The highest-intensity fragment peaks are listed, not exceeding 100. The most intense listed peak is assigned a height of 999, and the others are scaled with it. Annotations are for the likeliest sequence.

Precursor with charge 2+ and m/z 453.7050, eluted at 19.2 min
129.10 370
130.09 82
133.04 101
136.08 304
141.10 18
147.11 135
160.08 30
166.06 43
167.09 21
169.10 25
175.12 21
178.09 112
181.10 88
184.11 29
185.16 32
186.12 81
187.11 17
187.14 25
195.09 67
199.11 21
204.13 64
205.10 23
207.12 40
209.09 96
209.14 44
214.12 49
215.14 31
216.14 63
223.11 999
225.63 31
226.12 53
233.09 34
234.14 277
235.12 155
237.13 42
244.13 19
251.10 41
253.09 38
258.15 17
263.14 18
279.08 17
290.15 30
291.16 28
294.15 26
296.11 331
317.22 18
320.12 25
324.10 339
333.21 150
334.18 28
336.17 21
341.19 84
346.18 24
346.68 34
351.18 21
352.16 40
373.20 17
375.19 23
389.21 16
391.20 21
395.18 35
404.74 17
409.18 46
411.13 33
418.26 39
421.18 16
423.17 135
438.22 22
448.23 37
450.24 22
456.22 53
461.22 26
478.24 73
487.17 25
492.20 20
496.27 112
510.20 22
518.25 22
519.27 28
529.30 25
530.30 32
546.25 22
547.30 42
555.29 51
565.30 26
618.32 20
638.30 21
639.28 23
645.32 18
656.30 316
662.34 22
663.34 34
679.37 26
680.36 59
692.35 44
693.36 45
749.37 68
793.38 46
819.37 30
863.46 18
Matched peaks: 129.10 (y1-H2O), 130.09 (y1-NH3), 133.04 (immonium C(cam)), 136.08 (immonium Y), 147.11 (y1), 216.14 (y2-H2O), 223.11 (a2), 233.09 (b2-H2O), 234.14 (y2), 251.10 (b2), 333.21 (y3), 411.13 (b3), 423.17 (int(C(cam)YV)), 496.27 (y4), 510.20 (int(C(cam)YVS)), 638.30 (y5-H2O), 639.28 (y5-NH3), 656.30 (y5), 819.37 (y6)
Peptide: SYC(cam)YVSK, probability 99%
Modified residues: carbamidomethylation on C3; Calculated mass: 905.3953 Da; Intensity explained: 48%; Bonds covered: 6 of 6; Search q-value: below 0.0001; Taxon: Mus musculus; Precursor neutral mass: 905.395 Da; Residues the ladder does not order: none
Probably co-isolated: DKPHVNVGTIGHVDHGK, 4+, precursor 453.24. Ions: 204.13 (y2), 341.19 (y3), 456.22 (y4), 478.24 (b4), 555.29 (y5), 692.35 (y6), 749.37 (y7)

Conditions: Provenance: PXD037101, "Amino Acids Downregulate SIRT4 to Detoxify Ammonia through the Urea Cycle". The sample originates from Mus musculus. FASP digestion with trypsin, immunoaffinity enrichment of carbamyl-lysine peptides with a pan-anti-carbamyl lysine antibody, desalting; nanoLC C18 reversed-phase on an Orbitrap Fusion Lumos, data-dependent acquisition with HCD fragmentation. Experimental condition: material: liver; extract: carbamyl-lysine peptide immunoenrichment. enzyme=trypsin. Recorded with HCD fragmentation (instrument: Orbitrap Fusion Lumos).